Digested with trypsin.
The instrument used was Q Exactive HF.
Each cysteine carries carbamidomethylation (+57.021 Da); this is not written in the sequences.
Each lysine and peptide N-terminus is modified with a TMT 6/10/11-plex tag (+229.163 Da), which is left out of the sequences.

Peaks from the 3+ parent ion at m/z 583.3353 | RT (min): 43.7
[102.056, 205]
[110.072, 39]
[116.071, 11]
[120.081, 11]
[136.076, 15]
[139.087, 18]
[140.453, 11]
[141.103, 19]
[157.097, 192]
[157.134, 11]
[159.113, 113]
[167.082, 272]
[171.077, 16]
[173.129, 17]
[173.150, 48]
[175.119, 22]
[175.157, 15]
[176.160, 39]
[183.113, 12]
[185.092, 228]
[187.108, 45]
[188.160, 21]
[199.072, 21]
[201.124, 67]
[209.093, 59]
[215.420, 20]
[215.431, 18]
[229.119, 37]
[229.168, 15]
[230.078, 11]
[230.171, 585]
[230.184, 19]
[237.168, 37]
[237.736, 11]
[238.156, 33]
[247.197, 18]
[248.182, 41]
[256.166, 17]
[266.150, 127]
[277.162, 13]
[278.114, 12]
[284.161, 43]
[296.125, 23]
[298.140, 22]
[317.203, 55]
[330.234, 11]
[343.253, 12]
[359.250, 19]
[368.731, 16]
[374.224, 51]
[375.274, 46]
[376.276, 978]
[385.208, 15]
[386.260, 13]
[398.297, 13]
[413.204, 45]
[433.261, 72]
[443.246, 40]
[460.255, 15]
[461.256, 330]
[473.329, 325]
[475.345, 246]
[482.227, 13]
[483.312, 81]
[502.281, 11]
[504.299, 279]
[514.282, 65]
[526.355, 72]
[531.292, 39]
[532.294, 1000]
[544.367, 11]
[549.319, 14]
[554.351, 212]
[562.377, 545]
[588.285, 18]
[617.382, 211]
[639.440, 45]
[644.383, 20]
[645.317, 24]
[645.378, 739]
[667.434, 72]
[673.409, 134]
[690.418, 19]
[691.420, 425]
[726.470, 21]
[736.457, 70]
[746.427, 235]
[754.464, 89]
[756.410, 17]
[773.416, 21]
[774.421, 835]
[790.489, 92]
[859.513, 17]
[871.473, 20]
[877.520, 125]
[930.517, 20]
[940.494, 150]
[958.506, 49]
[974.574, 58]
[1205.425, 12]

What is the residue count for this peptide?
The peptide has 13 residues.

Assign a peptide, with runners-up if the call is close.
SGSALEPSVESVK (0.99)

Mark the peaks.
Imm-E = 102.056; int. PS-CO = 157.097; int. SV-CO = 159.113; int. PS-H2O = 167.082; int. PS = 185.092; int. SV = 187.108; int. VE-CO = 201.124; int. VE = 229.119; cleaved tag = 230.171; int. PSV-H2O = 266.150; int. PSV = 284.161; b1 = 317.203; y1-NH3 = 359.250; b2 = 374.224; y1 = 376.276; int. EPSV = 413.204; a3 = 433.261; b3-H2O = 443.246; b3 = 461.256; y2 = 475.345; a4 = 504.299; b4-H2O = 514.282; b4 = 532.294; y3-H2O = 544.367; y3 = 562.377; a5 = 617.382; b5 = 645.378; y4-H2O = 673.409; y4 = 691.420; a6 = 746.427; b6-H2O = 756.410; b6 = 774.421; y5 = 790.489; y6-H2O = 859.513; b7 = 871.473; y6 = 877.520; a8 = 930.517; b8-H2O = 940.494; b8 = 958.506; y7 = 974.574